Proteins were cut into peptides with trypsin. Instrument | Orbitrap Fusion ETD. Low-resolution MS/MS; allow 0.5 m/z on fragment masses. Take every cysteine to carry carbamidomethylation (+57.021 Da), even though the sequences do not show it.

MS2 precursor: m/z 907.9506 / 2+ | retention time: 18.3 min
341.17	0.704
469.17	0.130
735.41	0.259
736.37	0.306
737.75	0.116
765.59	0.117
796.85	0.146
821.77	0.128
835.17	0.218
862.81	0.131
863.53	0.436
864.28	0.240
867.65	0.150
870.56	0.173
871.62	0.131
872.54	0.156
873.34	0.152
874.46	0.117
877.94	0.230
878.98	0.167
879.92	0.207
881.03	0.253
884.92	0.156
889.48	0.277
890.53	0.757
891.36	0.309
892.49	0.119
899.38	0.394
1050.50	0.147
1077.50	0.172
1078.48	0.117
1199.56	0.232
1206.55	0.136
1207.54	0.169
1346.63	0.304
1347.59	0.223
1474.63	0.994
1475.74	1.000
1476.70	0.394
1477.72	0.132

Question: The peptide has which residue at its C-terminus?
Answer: Q (glutamine).

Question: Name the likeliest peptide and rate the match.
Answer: SQETYETLKHEKPPQ (secure, 99%)

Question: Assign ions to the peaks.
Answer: 341.17 (y3) | 469.17 (y4) | 735.41 (y6) | 736.37 (y12++) | 835.17 (b14++) | 863.53 (y7) | 899.38 (precursor-H2O++) | 1077.50 (y9) | 1078.48 (y9 iso1) | 1199.56 (b10-H2O) | 1206.55 (y10) | 1346.63 (b11) | 1347.59 (b11 iso1) | 1474.63 (b12) | 1475.74 (b12 iso1)

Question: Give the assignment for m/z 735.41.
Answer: m/z 735.41 = y6; the last 6 residues (HEKPPQ), charge 1+.

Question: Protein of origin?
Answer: High affinity immunoglobulin epsilon receptor subunit gamma (Fcer1g, P20491), residues 72 to 86.